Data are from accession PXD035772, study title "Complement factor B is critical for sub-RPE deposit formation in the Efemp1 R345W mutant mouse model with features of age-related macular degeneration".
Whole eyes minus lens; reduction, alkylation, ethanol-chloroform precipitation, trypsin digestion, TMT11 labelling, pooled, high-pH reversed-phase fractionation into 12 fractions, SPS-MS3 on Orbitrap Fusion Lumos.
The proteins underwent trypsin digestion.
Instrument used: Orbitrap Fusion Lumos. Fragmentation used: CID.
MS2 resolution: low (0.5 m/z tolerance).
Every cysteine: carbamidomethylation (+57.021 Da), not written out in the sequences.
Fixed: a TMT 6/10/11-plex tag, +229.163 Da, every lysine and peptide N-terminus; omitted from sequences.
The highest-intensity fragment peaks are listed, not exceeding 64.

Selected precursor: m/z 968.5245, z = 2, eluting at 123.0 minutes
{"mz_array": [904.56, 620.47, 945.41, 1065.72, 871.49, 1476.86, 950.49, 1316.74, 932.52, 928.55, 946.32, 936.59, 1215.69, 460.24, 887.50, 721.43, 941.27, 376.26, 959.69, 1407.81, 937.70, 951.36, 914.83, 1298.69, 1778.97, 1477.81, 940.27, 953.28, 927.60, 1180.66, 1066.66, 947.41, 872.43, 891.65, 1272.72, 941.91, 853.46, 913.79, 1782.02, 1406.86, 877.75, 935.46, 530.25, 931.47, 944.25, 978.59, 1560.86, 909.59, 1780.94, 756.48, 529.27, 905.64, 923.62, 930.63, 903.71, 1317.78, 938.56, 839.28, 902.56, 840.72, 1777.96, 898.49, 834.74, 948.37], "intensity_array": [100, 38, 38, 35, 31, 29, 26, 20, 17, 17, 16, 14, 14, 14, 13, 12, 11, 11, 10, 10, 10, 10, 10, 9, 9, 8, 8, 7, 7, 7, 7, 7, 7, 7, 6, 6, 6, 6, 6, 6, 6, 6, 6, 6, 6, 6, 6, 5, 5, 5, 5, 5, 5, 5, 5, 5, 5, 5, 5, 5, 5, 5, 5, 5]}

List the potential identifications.
TEPAQDSSGLTPFK, very high

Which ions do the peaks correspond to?
620.47 → y3
1065.72 → y8
871.49 → b6
1476.86 → y12
1316.74 → b11
1215.69 → b10
460.24 → b2
721.43 → y4
376.26 → y1
959.69 → parent-H2O^2
1298.69 → b11-H2O
1477.81 → y12 13C
1180.66 → y9
1066.66 → y8 13C
872.43 → b6 13C
891.65 → y6
853.46 → b6-H2O
978.59 → y7
1560.86 → b13
756.48 → b5
529.27 → a3
930.63 → a7
1317.78 → b11 13C
834.74 → y5

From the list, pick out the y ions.
y1, y3, y4, y5, y6, y7, y8, y9 and y12.

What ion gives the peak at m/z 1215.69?
m/z 1215.69 is labelled b10, which refers to the first 10 residues (TEPAQDSSGL), charge 1+.